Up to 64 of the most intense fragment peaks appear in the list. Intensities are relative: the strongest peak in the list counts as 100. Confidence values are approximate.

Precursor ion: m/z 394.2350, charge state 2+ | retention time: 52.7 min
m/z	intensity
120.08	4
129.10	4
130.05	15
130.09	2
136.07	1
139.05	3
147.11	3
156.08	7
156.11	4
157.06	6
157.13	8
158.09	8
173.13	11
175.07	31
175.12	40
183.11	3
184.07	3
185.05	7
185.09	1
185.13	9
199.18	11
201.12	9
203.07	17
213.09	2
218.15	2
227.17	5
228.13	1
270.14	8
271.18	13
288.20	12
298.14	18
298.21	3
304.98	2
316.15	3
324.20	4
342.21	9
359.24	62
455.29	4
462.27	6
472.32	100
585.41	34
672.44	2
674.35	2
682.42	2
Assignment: DSILAIR - 50% / DSLLALR - 30% / DSILALR - 15%
Peak identities for the first candidate: int. LA-CO 157.13 | y1-NH3 158.09 | int. SI-CO 173.13 | a2 175.07 | y1 175.12 | int. SI-H2O 183.11 | b2-H2O 185.05 | int. LA 185.13 | int. IL-CO 199.18 | int. SI 201.12 | b2 203.07 | int. IL 227.17 | y2-NH3 271.18 | y2 288.20 | b3-H2O 298.14 | int. ILA 298.21 | b3 316.15 | y3-NH3 342.21 | y3 359.24 | y4-NH3 455.29 | y4 472.32 | y5 585.41 | y6 672.44

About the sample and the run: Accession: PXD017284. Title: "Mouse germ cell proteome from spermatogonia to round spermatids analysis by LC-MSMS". Biological source: Mus musculus. Experimental condition: material: male germ cells; fraction: fraction 2. Digest: trypsin. Instrument: Q Exactive HF (fragmentation by HCD).